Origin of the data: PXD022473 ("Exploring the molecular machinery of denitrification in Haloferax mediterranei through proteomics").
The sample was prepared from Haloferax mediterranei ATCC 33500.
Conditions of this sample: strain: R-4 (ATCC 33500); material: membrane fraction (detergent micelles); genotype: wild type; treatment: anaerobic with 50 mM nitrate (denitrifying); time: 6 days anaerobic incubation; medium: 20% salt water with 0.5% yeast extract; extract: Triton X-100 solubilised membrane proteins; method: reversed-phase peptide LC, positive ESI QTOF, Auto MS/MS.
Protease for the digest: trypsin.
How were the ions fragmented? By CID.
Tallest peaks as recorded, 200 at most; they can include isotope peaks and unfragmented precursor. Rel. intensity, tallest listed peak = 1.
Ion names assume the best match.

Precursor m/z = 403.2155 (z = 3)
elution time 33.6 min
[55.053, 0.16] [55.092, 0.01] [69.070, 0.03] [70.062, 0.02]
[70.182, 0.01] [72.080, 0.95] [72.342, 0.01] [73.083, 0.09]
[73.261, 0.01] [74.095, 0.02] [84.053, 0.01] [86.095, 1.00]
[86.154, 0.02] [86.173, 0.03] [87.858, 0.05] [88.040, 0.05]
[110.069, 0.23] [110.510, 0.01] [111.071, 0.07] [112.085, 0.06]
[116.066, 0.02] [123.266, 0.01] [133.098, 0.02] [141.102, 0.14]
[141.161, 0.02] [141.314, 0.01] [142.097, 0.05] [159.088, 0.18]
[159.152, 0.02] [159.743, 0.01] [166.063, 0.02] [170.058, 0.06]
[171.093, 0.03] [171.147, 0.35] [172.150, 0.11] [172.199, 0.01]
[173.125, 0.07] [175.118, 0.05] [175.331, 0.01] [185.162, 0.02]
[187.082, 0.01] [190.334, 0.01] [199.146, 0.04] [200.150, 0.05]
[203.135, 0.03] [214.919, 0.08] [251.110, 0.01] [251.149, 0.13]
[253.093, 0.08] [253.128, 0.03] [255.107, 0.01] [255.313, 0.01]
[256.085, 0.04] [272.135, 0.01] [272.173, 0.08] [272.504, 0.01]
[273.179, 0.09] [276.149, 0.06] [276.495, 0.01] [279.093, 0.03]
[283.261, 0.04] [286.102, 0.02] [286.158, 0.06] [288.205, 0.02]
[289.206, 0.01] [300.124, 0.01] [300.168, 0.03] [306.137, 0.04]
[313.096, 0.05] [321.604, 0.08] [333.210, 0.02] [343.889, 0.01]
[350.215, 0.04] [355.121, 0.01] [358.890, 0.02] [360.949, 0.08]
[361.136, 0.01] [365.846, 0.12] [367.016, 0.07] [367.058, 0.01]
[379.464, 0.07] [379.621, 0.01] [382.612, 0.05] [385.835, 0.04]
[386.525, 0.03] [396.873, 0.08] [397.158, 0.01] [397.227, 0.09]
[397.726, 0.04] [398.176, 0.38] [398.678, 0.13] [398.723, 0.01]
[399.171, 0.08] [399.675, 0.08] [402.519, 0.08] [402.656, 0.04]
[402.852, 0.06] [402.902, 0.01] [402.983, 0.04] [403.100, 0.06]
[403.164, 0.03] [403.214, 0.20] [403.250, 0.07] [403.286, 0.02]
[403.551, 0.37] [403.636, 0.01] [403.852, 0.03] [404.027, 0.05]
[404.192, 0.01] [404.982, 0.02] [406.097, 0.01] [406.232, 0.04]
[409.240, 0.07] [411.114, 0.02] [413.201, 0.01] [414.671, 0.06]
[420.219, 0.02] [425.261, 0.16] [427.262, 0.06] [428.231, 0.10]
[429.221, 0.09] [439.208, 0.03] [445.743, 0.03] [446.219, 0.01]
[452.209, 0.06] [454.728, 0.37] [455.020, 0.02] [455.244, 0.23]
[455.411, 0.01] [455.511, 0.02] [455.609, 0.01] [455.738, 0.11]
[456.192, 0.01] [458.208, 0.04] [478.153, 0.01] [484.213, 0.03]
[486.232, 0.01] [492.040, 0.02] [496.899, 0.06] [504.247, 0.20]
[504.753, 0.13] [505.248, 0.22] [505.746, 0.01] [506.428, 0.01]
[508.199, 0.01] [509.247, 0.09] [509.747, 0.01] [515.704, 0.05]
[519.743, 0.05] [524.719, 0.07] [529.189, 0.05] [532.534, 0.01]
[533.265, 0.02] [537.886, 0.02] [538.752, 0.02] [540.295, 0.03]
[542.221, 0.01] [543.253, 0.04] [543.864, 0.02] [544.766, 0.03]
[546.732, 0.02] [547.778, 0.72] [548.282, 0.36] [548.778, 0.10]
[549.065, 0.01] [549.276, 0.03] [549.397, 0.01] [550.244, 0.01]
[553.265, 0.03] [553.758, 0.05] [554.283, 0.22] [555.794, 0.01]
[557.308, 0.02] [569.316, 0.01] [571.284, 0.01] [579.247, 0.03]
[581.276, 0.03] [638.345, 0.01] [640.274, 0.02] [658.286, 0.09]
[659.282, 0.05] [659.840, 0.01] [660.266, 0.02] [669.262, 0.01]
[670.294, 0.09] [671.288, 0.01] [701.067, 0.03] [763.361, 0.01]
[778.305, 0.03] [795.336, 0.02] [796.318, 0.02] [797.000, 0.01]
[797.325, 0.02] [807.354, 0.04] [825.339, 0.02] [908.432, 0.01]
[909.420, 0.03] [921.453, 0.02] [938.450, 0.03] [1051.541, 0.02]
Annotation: 175.118 is y1, 288.205 is y2, 425.261 is y3, 540.295 is y4, 397.227 is y6 2+, 547.778 is y8 2+, 300.168 is b2, 286.158 is b4 2+, 446.219 is y7-NH3 2+, 554.283 is b4-NH3, 452.209 is b7-NH3 2+, 272.173 is a2, 403.214 is precursor 3+, 484.213 is int. DRPD, 86.095 is imm L/I, 88.040 is imm D, 110.069 is imm H, 397.726 is y6 2+ isotope, 548.282 is y8 2+ isotope, 548.778 is y8 2+ 2nd isotope, 549.276 is y8 2+ 3rd isotope
Candidate: LWDRPDHIR, probability 99%
Modifications: none | Molecular formula: C54H82N18O14 | Monoisotopic mass: 1206.6258 Da | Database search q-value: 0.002 | Protein: Type I phosphodiesterase/nucleotide pyrophosphatase (HFX_1586, I3R4Y2) | Species: Haloferax mediterranei | Order not shown by the fragments: none